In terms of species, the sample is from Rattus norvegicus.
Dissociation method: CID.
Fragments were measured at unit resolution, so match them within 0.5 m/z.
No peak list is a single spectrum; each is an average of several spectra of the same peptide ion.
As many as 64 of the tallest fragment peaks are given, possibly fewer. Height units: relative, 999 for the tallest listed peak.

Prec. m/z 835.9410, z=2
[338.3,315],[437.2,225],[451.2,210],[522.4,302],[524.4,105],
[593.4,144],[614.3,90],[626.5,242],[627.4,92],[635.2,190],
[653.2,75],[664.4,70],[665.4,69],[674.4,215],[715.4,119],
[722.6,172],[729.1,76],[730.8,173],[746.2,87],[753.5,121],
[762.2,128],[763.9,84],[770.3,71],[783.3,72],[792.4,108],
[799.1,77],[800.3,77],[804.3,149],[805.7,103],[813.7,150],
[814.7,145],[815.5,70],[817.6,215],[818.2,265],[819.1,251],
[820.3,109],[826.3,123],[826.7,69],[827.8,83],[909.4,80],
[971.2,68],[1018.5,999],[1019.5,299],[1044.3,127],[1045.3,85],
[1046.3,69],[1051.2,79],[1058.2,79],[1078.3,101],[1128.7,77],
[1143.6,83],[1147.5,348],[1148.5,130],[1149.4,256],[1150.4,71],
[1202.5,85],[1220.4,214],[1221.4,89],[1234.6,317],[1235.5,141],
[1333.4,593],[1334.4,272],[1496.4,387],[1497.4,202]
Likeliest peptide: Q[Gln->pyro-Glu]VLLSEPQEAAALYR
ID confidence: 0.99
Lower-ranked matches: nothing close
Calculated mass: 1669.8675 Da
Share of listed intensity explained: 61%
Bonds covered: 11 of 14
Source protein: Acylamino-acid-releasing enzyme (Apeh, P13676)
Location: 4-18
Organism: Rattus norvegicus
Order not fixed by the main ion series: Q1-V2, P7-E9
Matched peaks: [(338.3, "y2"), (437.2, "b4"), (451.2, "y3"), (522.4, "y4"), (524.4, "b5"), (593.4, "y5"), (635.2, "b6-H2O"), (653.2, "b6"), (664.4, "y6"), (674.4, "y12(2+)"), (730.8, "y13(2+)"), (1018.5, "y9"), (1019.5, "y9+i"), (1078.3, "b10"), (1147.5, "y10"), (1148.5, "y10+i"), (1149.4, "b11"), (1150.4, "b11+i"), (1202.5, "b12-H2O"), (1220.4, "b12"), (1221.4, "b12+i"), (1234.6, "y11"), (1235.5, "y11+i"), (1333.4, "b13"), (1334.4, "b13+i"), (1496.4, "b14"), (1497.4, "b14+i")]